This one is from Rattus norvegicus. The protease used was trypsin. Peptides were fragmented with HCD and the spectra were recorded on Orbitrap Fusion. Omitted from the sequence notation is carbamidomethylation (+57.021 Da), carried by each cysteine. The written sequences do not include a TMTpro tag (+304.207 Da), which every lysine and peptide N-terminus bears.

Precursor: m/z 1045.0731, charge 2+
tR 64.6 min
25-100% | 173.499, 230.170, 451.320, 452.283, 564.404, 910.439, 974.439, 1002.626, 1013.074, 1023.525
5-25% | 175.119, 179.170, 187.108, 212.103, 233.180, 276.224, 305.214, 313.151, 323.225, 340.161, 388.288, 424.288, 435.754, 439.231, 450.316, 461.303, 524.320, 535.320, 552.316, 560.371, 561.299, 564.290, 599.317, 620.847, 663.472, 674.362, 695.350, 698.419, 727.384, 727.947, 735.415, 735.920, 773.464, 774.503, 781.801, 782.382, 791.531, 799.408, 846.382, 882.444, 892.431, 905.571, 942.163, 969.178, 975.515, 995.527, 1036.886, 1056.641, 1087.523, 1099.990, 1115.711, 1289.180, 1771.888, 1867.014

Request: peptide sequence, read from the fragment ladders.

From precursor m/z 1045.0731 and charge 2+, the neutral mass comes to 2088.132 Da.

y series, C-terminal residue first, counted from water plus a proton (19.018):
y1 451.320: +432.302 = K(+304.21)
y2 564.404: +113.084 = L/I
y3 663.472: +99.068 = V
y4 791.531: +128.059 = Q
y5 905.571: +114.040 = N
y6 1002.626: +97.055 = P
y7 1115.711: +113.085 = L/I
From the final y ion to the full peptide (MH+): 973.43 = an open gap

Reading from the N-terminal end, the b series starts at a proton (1.007):
b1 452.283: +451.276 = F with the terminal +304.21
b2 599.317: +147.034 = M(+15.99)
b4 846.382: +247.065 = a gap that fits C(+57.02) + S (order open)
b5 974.439: +128.057 = Q
b6 1087.523: +113.084 = L/I

Together the steps give FM[Oxidation][gap 247.065]QLPNQVLK, with each open stretch written as its mass. L stands for leucine or isoleucine, which have the same mass.

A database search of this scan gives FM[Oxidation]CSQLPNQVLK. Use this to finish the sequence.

247.065 = C[Carbamidomethyl]S (calculated 247.063)
Calculated mass 2088.136 Da; observed 2088.132 Da.

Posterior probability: 99%
Peak annotations: 1002.626 is y6, 451.320 is y1, 564.404 is y2, 1023.525 is b6-CH4SO, 910.439 is b5-CH4SO, 974.439 is b5, 452.283 is b1, 1013.074 is parent-CH4SO²⁺, 340.161 is PNQ internal, 305.214 is tag ion, 424.288 is a1, 1087.523 is b6, 535.320 is b2-CH4SO, 1115.711 is y7, 663.472 is y3, 782.382 is b4-CH4SO, 695.350 is b3-CH4SO, 791.531 is y4, 774.503 is y4-NH3, 439.231 is PNQV internal, 846.382 is b4, 905.571 is y5, 599.317 is b2, 552.316 is PNQVL internal